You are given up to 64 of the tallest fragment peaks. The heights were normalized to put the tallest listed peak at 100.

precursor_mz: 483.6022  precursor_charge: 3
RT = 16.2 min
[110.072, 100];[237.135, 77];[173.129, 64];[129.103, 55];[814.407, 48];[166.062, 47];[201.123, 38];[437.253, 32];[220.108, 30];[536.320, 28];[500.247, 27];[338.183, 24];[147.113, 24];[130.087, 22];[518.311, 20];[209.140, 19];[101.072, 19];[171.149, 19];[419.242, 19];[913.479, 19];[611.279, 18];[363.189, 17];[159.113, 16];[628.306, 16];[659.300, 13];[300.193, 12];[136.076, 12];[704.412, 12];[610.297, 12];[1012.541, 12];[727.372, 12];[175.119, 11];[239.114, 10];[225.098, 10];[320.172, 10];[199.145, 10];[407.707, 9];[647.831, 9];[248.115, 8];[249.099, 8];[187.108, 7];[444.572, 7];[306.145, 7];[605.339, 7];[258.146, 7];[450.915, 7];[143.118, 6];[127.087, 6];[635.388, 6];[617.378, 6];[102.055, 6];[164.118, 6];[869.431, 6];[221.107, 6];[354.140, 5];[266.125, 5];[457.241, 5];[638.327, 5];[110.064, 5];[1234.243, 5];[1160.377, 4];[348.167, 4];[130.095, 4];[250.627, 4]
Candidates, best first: {"VHTVVVSVQHSEK": "99%"}
Explained intensity: 81%
Precursor neutral mass: 1447.785 Da
Order not shown by the fragments: V1-H2, S11-E12
Assignments:
[110.072, 100] immonium H;[237.135, 77] b2+;[173.129, 64] internal TV-CO;[129.103, 55] y1-H2O+;[814.407, 48] y7+;[166.062, 47] n/a;[201.123, 38] internal TV;[437.253, 32] b4+;[220.108, 30] n/a;[536.320, 28] b5+;[500.247, 27] y4+;[338.183, 24] b3+;[147.113, 24] y1+;[130.087, 22] y1-NH3+;[518.311, 20] b5-H2O+;[209.140, 19] a2+;[101.072, 19] immonium Q;[171.149, 19] internal VV-CO;[419.242, 19] b4-H2O+;[913.479, 19] y8+;[611.279, 18] y5-NH3+;[363.189, 17] y3+;[159.113, 16] internal VS-CO;[628.306, 16] y5+;[659.300, 13] n/a;[300.193, 12] internal TVV;[136.076, 12] n/a;[704.412, 12] b7-H2O+;[610.297, 12] y5-H2O+;[1012.541, 12] y9+;[727.372, 12] y6+;[175.119, 11] n/a;[239.114, 10] internal HT;[225.098, 10] internal HS;[320.172, 10] b3-H2O+;[199.145, 10] internal VV;[407.707, 9] y7++;[647.831, 9] n/a;[248.115, 8] n/a;[249.099, 8] n/a;[187.108, 7] internal VS;[444.572, 7] n/a;[306.145, 7] y5-NH3++;[605.339, 7] n/a;[258.146, 7] y2-H2O+;[450.915, 7] n/a;[143.118, 6] n/a;[127.087, 6] n/a;[635.388, 6] b6+;[617.378, 6] b6-H2O+;[102.055, 6] immonium E;[164.118, 6] n/a;[869.431, 6] n/a;[221.107, 6] n/a;[354.140, 5] internal HSE;[266.125, 5] internal QH;[457.241, 5] y8++;[638.327, 5] n/a;[110.064, 5] b2-H2O++;[1234.243, 5] n/a;[1160.377, 4] n/a;[348.167, 4] n/a;[130.095, 4] n/a;[250.627, 4] y4++

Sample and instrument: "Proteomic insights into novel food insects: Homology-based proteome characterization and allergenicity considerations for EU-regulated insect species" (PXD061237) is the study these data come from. Six edible insect species were profiled by nanoflow LC-MS/MS to build homology-based protein databases and detect allergens. The design compares species rather than treatments. Digestion was done with trypsin. The instrument used was Q Exactive HF.